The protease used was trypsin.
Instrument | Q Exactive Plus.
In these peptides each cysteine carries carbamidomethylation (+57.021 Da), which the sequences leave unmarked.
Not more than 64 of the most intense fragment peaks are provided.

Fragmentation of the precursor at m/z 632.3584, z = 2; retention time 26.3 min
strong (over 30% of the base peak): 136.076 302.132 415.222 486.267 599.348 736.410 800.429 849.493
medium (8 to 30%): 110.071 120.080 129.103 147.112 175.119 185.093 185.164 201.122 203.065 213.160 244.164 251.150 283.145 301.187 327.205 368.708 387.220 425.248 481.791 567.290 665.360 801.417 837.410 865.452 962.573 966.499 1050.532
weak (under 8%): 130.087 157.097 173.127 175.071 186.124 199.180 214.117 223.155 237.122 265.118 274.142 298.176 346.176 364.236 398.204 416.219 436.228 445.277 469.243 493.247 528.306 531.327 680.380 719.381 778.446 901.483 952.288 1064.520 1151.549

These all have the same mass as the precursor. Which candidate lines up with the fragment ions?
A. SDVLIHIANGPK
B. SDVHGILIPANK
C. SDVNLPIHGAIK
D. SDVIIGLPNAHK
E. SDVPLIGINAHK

The answer is A. The counts of b and y ions that match are 18 for A, 6 for B, 6 for C, 13 for D and 7 for E.

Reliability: 99%
Labelled peaks: 110.071 is immonium H, 129.103 is y(1)-H2O, 130.087 is y(1)-NH3, 147.112 is y(1), 175.071 is a(2), 185.164 is int(VL-CO), 203.065 is b(2), 213.160 is int(VL), 223.155 is int(IH-CO), 244.164 is y(2), 251.150 is int(IH), 274.142 is a(3), 301.187 is y(3), 302.132 is b(3), 364.236 is int(LIH), 368.708 is y(7)²⁺, 387.220 is a(4), 398.204 is y(4)-NH3, 415.222 is b(4), 425.248 is b(8)²⁺, 436.228 is int(HIAN), 469.243 is y(5)-NH3, 481.791 is y(9)²⁺, 486.267 is y(5), 528.306 is b(5), 531.327 is y(10)²⁺, 599.348 is y(6), 665.360 is b(6), 719.381 is y(7)-NH3, 736.410 is y(7), 778.446 is b(7), 849.493 is b(8), 962.573 is y(9)